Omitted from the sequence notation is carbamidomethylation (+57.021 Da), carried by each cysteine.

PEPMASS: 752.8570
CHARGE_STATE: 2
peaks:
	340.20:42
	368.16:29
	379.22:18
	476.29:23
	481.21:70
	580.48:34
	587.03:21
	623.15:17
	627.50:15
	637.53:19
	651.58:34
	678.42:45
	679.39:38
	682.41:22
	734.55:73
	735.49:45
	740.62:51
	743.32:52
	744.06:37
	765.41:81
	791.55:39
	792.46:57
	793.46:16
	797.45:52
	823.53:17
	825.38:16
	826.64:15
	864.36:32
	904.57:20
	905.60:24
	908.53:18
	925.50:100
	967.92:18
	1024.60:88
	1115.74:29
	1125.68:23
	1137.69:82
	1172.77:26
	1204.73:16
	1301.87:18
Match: not identified

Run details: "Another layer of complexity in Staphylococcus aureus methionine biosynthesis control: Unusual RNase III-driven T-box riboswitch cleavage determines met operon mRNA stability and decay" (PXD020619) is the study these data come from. Species of origin: Staphylococcus aureus subsp. aureus str. Newman. The sample: strain: Newman; material: cells; medium: chemically defined medium without methionine; treatment: methionine addition after methionine deprivation; dose: 10 mM methionine. Digest: trypsin. The fragment scans are low resolution (about ±0.5 m/z).